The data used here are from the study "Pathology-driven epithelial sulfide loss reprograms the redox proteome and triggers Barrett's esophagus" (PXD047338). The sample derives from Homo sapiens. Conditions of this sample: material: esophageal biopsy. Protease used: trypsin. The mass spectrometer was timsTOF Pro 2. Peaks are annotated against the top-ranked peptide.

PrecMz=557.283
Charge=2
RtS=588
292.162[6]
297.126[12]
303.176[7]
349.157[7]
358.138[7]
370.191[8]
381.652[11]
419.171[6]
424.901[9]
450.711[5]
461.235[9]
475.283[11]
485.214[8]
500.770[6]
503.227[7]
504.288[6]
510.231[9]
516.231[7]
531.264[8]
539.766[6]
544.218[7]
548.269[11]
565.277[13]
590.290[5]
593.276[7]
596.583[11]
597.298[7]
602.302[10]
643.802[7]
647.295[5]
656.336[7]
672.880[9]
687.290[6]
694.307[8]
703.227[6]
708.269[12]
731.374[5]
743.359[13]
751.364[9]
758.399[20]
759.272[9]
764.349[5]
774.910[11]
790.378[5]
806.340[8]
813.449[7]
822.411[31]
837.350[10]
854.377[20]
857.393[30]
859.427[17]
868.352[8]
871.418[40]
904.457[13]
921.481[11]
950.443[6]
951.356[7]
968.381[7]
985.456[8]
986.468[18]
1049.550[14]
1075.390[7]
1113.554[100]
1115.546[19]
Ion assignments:
475.28	y4
751.36	y6
822.41	y7
985.46	y8
292.16	b2
510.23	b4
854.38	b7
758.40	y7-CH4SO
837.35	b7-NH3
419.17	b7-NH3(2+)
950.44	b8-NH3
548.27	precursor-H2O(2+)
1113.55	precursor
Best candidate: KYAM[+15.9949]EQSIK, probability 0.99
Modifications: oxidation on M4
Chemical formula: C48H80N12O16S
Matched intensity: 33%
Cleavages seen: 6 of 8
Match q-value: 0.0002
Taxon: Homo sapiens
Precursor neutral mass: 1112.551 Da
Residues the ladder does not order: Q6-S7, I8-K9